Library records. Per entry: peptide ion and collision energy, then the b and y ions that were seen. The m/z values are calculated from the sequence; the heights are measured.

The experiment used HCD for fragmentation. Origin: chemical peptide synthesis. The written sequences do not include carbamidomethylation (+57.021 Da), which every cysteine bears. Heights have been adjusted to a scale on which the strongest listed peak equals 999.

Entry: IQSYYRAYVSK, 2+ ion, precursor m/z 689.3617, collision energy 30
  [147.113,145] y_1
  [234.145,408] y_2
  [242.150,318] b_2
  [329.182,71] b_3
  [333.213,87] y_3
  [441.727,32] b_7++
  [496.277,16] y_4
  [523.259,28] b_8++
  [525.274,14] y_8++
  [567.314,33] y_5
  [568.790,81] y_9++
  [572.793,7] b_9++
  [632.820,429] y_10++
  [723.415,51] y_6
  [811.410,45] b_6
  [882.447,42] b_7
  [886.478,113] y_7
  [1045.510,173] b_8
  [1049.542,127] y_8
  [1136.573,999] y_9
  [1144.579,421] b_9
  [1231.611,130] b_10
  [1264.632,97] y_10

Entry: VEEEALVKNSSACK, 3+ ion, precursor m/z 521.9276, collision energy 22
  [147.113,5] y_1
  [229.118,257] b_2
  [276.626,1] y_5++
  [307.143,5] y_2
  [333.647,3] y_6++
  [358.161,19] b_3
  [378.181,5] y_3
  [397.695,26] y_7++
  [447.229,18] y_8++
  [449.748,3] b_8++
  [465.213,10] y_4
  [487.203,6] b_4
  [503.771,27] y_9++
  [506.769,4] b_9++
  [539.290,58] y_10++
  [550.285,4] b_10++
  [552.245,12] y_5
  [558.241,6] b_5
  [603.811,96] y_11++
  [666.288,34] y_6
  [668.332,999] y_12++
  [671.325,16] b_6
  [709.335,2] b_13++
  [732.854,480] y_13++
  [770.393,10] b_7
  [794.383,15] y_7
  [893.451,7] y_8
  [1006.535,2] y_9
  [1012.531,1] b_9
  [1077.572,2] y_10

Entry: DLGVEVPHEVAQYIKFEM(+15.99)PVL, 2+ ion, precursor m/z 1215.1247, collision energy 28
  [229.118,110] b_2
  [231.170,28] y_2
  [286.140,454] b_3
  [328.223,829] y_3
  [385.208,445] b_4
  [475.258,363] y_4
  [514.251,946] b_5
  [604.301,70] y_5
  [613.319,679] b_6
  [710.372,38] b_7
  [719.354,27] b_13++
  [751.370,98] y_6
  [847.431,128] b_8
  [860.442,78] y_14++
  [879.464,399] y_7
  [908.969,999] y_15++
  [913.478,92] b_16++
  [958.503,186] y_16++
  [976.473,224] b_9
  [977.999,209] b_17++
  [992.549,108] y_8
  [1023.024,109] y_17++
  [1051.517,489] b_18++
  [1072.558,47] y_18++
  [1075.542,304] b_10
  [1100.043,50] b_19++
  [1101.069,133] y_19++
  [1146.579,132] b_11
  [1149.577,399] b_20++
  [1155.612,121] y_9
  [1157.611,136] y_20++
  [1274.638,132] b_12
  [1283.670,50] y_10
  [1354.708,100] y_11
  [1437.701,55] b_13
  [1453.776,35] y_12
  [1550.785,32] b_14

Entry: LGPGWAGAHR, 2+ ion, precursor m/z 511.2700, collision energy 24
  [171.113,10] b_2
  [175.119,15] y_1
  [312.178,7] y_2
  [325.187,8] b_4
  [426.217,352] y_8++
  [440.236,52] y_4
  [454.728,128] y_9++
  [511.266,999] b_5
  [511.274,999] y_5
  [582.303,17] b_6
  [697.353,37] y_6
  [754.374,30] y_7
  [847.421,8] b_9
  [851.427,19] y_8
  [908.449,7] y_9

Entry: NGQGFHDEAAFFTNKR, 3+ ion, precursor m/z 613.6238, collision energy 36
  [172.072,132] b_2
  [175.119,323] y_1
  [259.656,40] y_4++
  [300.130,79] b_3
  [303.214,72] y_2
  [333.190,159] y_5++
  [406.724,128] y_6++
  [417.257,167] y_3
  [442.243,28] y_7++
  [518.305,786] y_4
  [599.796,30] y_10++
  [665.373,999] y_5
  [668.326,252] y_11++
  [756.306,25] b_7
  [770.371,133] y_13++
  [812.441,590] y_6
  [862.911,95] y_15++
  [883.478,302] y_7
  [885.349,92] b_8
  [954.516,209] y_8
  [956.386,115] b_9
  [1027.423,134] b_10
  [1083.558,174] y_9
  [1198.585,211] y_10

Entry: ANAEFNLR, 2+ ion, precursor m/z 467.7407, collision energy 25
  [175.119,66] y_1
  [186.087,543] b_2
  [257.124,158] b_3
  [275.161,4] y_4++
  [288.203,48] y_2
  [375.201,31] y_6++
  [386.167,39] b_4
  [402.246,185] y_3
  [432.222,59] y_7++
  [533.235,4] b_5
  [549.314,999] y_4
  [678.357,522] y_5
  [749.394,947] y_6
  [760.362,5] b_7
  [863.437,37] y_7

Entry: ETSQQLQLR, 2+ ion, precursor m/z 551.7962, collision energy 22
  [175.119,396] y_1
  [231.098,199] b_2
  [288.203,559] y_2
  [318.130,14] b_3
  [329.206,16] y_5++
  [393.235,151] y_6++
  [416.262,999] y_3
  [436.751,387] y_7++
  [446.188,46] b_4
  [487.275,117] y_8++
  [529.346,866] y_4
  [574.247,85] b_5
  [657.404,946] y_5
  [687.331,76] b_6
  [785.463,265] y_6
  [815.389,52] b_7
  [872.495,688] y_7
  [928.473,36] b_8

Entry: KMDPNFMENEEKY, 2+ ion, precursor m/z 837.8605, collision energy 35
  [182.081,128] y_1
  [260.143,155] b_2
  [310.176,794] y_2
  [375.170,999] b_3
  [439.219,160] y_3
  [568.261,78] y_4
  [586.265,151] b_5
  [618.755,23] b_10++
  [682.304,200] y_5
  [733.334,330] b_6
  [811.347,142] y_6
  [864.374,243] b_7
  [942.387,131] y_7
  [993.417,216] b_8
  [1089.456,103] y_8
  [1107.460,138] b_9
  [1203.499,43] y_9
  [1236.502,103] b_10
  [1300.551,290] y_10
  [1365.545,106] b_11
  [1415.578,41] y_11

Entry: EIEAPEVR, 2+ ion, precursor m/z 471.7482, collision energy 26
  [175.119,130] y_1
  [243.134,105] b_2
  [250.645,276] y_4++
  [274.187,161] y_2
  [286.164,37] y_5++
  [372.177,36] b_3
  [403.230,34] y_3
  [500.283,999] y_4
  [571.320,378] y_5
  [700.362,629] y_6
  [813.446,5] y_7

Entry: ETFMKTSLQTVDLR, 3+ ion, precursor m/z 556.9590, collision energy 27
  [175.119,181] y_1
  [231.098,131] b_2
  [251.653,47] y_4++
  [288.203,721] y_2
  [302.177,43] y_5++
  [366.206,47] y_6++
  [378.166,25] b_3
  [403.230,370] y_3
  [502.298,343] y_4
  [580.835,201] y_10++
  [603.346,999] y_5
  [646.356,201] y_11++
  [719.890,423] y_12++
  [731.405,381] y_6
  [770.414,47] y_13++
  [825.381,32] b_7
  [844.489,38] y_7
  [931.521,66] y_8
  [938.465,38] b_8
  [1032.568,71] y_9

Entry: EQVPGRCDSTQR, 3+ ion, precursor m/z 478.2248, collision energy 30
  [175.119,30] y_1
  [258.108,65] b_2
  [357.177,5] b_3
  [404.225,6] y_3
  [490.222,84] y_8++
  [491.257,50] y_4
  [538.749,999] y_9++
  [588.283,220] y_10++
  [652.312,15] y_11++
  [766.315,6] y_6

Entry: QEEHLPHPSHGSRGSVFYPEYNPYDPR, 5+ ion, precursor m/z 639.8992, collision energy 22
  [175.119,15] y_1
  [258.108,8] b_2
  [272.172,999] y_2
  [324.161,442] y_5++
  [381.182,119] y_6++
  [387.151,7] b_3
  [387.199,39] y_3
  [436.206,12] b_7++
  [462.714,41] y_7++
  [528.249,7] b_9++
  [550.262,85] y_4
  [575.762,25] y_9++
  [579.280,22] b_16+++
  [625.289,10] b_11++
  [628.303,197] b_17+++
  [637.294,54] b_5
  [647.315,859] y_5
  [682.657,579] b_18+++
  [715.008,18] b_19+++
  [743.343,29] y_19+++
  [758.023,820] b_20+++
  [761.358,160] y_6
  [812.377,195] b_21+++
  [850.391,145] b_22+++
  [868.417,9] b_16++
  [871.406,15] b_7
  [924.421,41] y_7
  [941.951,34] b_17++
  [1023.482,75] b_18++
  [1053.464,7] y_8
  [1136.530,51] b_20++
  [1150.516,6] y_9